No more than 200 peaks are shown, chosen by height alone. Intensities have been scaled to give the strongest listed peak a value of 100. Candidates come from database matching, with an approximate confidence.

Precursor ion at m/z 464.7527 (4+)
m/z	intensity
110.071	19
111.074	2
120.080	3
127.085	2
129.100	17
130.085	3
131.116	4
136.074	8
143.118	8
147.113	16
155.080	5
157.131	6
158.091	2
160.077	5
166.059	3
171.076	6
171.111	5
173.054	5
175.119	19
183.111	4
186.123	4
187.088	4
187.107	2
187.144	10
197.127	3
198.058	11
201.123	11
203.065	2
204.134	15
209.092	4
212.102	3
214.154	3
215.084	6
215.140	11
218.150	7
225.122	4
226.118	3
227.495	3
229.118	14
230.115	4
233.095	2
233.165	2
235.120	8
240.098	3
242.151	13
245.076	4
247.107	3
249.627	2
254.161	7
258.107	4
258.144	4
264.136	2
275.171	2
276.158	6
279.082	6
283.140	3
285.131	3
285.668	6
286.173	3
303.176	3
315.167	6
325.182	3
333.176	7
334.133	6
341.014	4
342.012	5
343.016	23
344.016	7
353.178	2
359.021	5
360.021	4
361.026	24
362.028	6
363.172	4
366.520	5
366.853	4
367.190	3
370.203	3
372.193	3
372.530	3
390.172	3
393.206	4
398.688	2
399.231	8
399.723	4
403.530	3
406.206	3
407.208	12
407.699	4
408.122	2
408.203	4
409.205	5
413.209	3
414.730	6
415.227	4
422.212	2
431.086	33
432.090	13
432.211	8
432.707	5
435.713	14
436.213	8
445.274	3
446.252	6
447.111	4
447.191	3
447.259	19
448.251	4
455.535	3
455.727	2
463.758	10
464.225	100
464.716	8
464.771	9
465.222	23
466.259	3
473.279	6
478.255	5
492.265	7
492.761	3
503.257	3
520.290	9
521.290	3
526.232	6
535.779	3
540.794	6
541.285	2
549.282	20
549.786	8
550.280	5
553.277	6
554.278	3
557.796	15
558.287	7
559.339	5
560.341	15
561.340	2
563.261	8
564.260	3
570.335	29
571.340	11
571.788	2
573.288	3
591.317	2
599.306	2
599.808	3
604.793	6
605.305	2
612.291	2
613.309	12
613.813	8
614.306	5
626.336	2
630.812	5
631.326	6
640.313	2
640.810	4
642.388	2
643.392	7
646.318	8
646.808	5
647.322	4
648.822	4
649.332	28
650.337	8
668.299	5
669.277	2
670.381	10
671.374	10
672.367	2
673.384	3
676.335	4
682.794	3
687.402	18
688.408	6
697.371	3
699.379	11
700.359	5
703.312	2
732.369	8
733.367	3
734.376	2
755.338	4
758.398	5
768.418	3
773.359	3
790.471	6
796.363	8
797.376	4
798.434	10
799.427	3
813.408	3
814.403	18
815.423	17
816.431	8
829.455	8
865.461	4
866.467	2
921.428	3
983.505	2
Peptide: RPHGDIHGINQALGATAK [99%]
Modifications: none
Error: +0.2 ppm
Share of listed intensity explained: 21%
Bonds covered: 12 of 17
Protein: Diacylglycerol kinase alpha (DGKA, A0JN54)
Species: Bos taurus
Neutral mass: 1854.982 Da
Stretches of unproven order: R1-P2, H3-D5, G14-T16
Fragment ions:
* 110.071 = Imm-H
* 111.074 = Imm-H isotope
* 129.100 = y1-H2O
* 130.085 = y1-NH3
* 147.113 = y1
* 187.107 = b3-H2O^2+
* 201.123 = y2-NH3
* 212.102 = internal GAT-H2O
* 218.150 = y2
* 226.118 = b6^3+
* 230.115 = internal GAT
* 242.151 = internal ALG
* 254.161 = b2
* 366.520 = b10^3+
* 366.853 = b10^3+ isotope
* 367.190 = b10^3+ 2nd isotope
* 398.688 = b7-NH3^2+
* 407.208 = b7^2+
* 409.205 = b11^3+
* 422.212 = internal HGIN
* 435.713 = b8^2+
* 436.213 = b8^2+ isotope
* 447.259 = y5
* 492.265 = b9^2+
* 549.282 = b10^2+
* 549.786 = b10^2+ isotope
* 560.341 = y6
* 561.340 = y6 isotope
* 563.261 = b5
* 564.260 = b5 isotope
* 604.793 = b11-NH3^2+
* 613.309 = b11^2+
* 613.813 = b11^2+ isotope
* 640.313 = b12-NH3^2+
* 640.810 = b12-NH3^2+ isotope
* 648.822 = b12^2+
* 813.408 = b7
* 983.505 = b9
Likely co-fragmented peptide: MM[Oxidation]EIMTR (2+), giving y1 175.119, b2 279.082, b3 408.122, y4 520.290, y5 649.332, y6 796.363

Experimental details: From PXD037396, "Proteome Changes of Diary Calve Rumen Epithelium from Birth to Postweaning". This one is from Bos taurus. Conditions of this sample: strain: Holstein; material: rumen epithelium. The digestion used trypsin. Measured on Q Exactive HF (HCD).